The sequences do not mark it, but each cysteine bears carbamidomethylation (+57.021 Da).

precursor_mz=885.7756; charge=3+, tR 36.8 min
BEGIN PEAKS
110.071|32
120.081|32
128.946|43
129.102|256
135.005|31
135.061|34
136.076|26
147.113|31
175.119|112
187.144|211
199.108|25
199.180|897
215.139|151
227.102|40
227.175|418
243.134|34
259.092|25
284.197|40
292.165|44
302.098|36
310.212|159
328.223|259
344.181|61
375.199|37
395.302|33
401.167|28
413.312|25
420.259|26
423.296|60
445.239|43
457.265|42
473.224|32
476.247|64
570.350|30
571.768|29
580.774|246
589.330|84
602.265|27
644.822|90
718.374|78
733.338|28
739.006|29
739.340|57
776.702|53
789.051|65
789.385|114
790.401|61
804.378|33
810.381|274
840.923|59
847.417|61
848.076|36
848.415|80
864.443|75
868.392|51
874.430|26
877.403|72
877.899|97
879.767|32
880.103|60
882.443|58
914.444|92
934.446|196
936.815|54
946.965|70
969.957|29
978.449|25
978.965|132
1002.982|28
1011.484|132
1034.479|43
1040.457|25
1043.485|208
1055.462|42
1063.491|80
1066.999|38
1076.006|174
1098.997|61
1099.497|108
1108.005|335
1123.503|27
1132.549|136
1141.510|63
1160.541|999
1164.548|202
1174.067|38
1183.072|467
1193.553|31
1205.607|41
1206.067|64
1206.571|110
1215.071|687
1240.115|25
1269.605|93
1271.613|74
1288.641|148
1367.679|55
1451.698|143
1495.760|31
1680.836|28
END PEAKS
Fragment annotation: 136.076 [immonium Y] | 175.119 [y1] | 187.144 [internal IT-CO] | 199.108 [internal PE-CO] | 199.180 [a2] | 215.139 [internal IT] | 227.102 [internal PE] | 227.175 [b2] | 243.134 [internal LE] | 259.092 [internal EE] | 292.165 [internal KY] | 310.212 [b3-H2O] | 328.223 [b3] | 344.181 [internal TLE] | 375.199 [y3] | 420.259 [internal KYK] | 423.296 [b4-H2O] | 457.265 [internal ITLE] | 473.224 [internal TLEE] | 476.247 [y4] | 570.350 [b5] | 571.768 [y10-H2O++] | 580.774 [y10++] | 589.330 [y5] | 644.822 [y11++] | 718.374 [y6] | 776.702 [y19+++] | 790.401 [y13++] | 810.381 [y20+++] | 840.923 [y14++] | 847.417 [y7] | 848.076 [y21+++] | 848.415 [y21+++ isotope] | 864.443 [prec-CH4SO+++] | 879.767 [prec-H2O+++] | 880.103 [prec-NH3+++] | 882.443 [y15-CH4SO++] | 914.444 [y15++] | 934.446 [y8] | 946.965 [y16-CH4SO++] | 969.957 [y16-H2O++] | 978.965 [y16++] | 1011.484 [y17-CH4SO++] | 1034.479 [y17-H2O++] | 1043.485 [y17++] | 1063.491 [y9] | 1076.006 [y18-CH4SO++] | 1098.997 [y18-H2O++] | 1099.497 [y18-NH3++] | 1108.005 [y18++] | 1132.549 [b19-NH3++] | 1160.541 [y10] | 1164.548 [y19++] | 1183.072 [y20-CH4SO++] | 1206.067 [y20-H2O++] | 1206.571 [y20-H2O++ isotope] | 1215.071 [y20++] | 1271.613 [y21++] | 1288.641 [y11] | 1367.679 [b11] | 1451.698 [y12] | 1495.760 [b12] | 1680.836 [y14]
Leading candidate: LITLEEEM[Oxidation]TKYKPESEELTAER
Confidence in the match: 99%
Theoretical neutral mass: 2654.2997 Da | Matched intensity: 83% | Bond coverage: 20 of 21 | Measured neutral mass: 2654.305 Da | Residues the ladder does not order: A20-E21

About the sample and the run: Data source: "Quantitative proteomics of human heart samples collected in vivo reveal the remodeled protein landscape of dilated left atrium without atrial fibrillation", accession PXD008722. The sample is from Homo sapiens. The sample: material: right atrium biopsy; clinical group: mitral valve regurgitation; fraction: 8. The protein sample was treated with trypsin for digestion. Setup: Q Exactive, HCD.